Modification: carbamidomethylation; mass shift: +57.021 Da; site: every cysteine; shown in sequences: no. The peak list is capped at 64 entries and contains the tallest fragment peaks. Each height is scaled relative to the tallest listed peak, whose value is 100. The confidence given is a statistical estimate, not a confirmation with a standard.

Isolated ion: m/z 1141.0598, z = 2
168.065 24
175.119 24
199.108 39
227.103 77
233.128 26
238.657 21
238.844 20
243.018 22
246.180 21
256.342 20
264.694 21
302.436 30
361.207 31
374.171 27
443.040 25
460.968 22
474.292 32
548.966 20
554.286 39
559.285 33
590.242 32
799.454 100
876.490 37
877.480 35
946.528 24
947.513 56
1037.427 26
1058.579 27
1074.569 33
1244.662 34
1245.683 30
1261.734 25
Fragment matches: y2 +VK = 246.180, y3 +D = 361.207, y4 +L = 474.292, y7 +PLD = 799.454, y8 +F = 946.528, y9 +Q = 1074.569, b2 +[Delta:H(2)C(2)]-EA = 227.103, b3 +F = 374.171, b5 +TD = 590.242, b9 = 1037.427, a2 = 199.108, internal PLDLD = 554.286
Leading candidate: [Delta:H(2)C(2)]-EAFTDADNFGIQFPLDLDVK [90%]
Precursor mass error: +4.4 ppm
Bond coverage: 10 of 19
Protein match: Phospholipid scramblase 1 (PLSCR1, O15162)
Species: Homo sapiens
Stretches of unproven order: E1-A2, T4-D5, A6-F9, G10-I11, P14-D16, V19-K20

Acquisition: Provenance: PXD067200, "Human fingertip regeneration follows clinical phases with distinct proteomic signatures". The sample was taken from Homo sapiens. Experimental condition: material: wound fluid; clinical group: fingertip amputation wound; treatment: silicone finger cap. Protease: trypsin. MS/MS acquired on Q Exactive HF.